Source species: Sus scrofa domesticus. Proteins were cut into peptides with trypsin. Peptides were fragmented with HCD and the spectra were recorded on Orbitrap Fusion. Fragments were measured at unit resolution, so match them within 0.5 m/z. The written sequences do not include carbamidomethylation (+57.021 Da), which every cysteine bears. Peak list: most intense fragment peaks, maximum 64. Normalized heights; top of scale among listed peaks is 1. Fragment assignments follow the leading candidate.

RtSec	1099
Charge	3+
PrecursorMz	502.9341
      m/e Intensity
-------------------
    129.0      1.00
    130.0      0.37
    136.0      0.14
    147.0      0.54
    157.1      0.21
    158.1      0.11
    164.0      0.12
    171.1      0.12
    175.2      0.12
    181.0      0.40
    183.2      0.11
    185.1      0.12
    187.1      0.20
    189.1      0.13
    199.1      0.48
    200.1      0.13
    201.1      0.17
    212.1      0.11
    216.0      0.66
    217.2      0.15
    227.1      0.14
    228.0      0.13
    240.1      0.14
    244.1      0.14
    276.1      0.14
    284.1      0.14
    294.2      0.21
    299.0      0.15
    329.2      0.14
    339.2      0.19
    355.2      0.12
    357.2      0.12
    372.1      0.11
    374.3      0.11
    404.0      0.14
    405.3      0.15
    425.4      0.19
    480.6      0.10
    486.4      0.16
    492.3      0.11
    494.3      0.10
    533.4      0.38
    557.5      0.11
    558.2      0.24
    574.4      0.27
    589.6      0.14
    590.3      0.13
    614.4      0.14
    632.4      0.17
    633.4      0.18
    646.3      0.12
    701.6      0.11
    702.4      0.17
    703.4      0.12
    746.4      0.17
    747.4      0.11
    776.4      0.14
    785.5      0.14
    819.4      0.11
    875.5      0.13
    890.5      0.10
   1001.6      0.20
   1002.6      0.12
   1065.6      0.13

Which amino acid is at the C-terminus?
It is lysine (K).

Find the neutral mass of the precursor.
1505.780 Da [(m/z − 1.00728) × 3].

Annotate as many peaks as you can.
147.0 is y1 +K; 374.3 is y3 +NI; 574.4 is y5 +AE; 702.4 is y6 +K; 425.4 is y7^2 +M(ox); 1065.6 is y9 +SE; 533.4 is y9^2; 646.3 is y11^2 +LL; 216.0 is b2 +SQ; 329.2 is b3 +L; 129.0 is y1-H2O; 357.2 is y3-NH3; 199.1 is b2-NH3

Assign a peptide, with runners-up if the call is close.
SQLLSEM(ox)KAENIK, probability 99%

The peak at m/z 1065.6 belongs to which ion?
At m/z 1065.6: y9, corresponding to the last 9 residues (SEMKAENIK), charge 1+.

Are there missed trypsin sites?
The peptide has 1, after K8.

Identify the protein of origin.
N-acetylated-alpha-linked acidic dipeptidase 2 (NAALAD2, A0A8D1G8N6), residues 49 to 61 (other genes whose proteins hold it: 5).

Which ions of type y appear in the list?
y1, y3, y5, y6, y7, y9 and y11.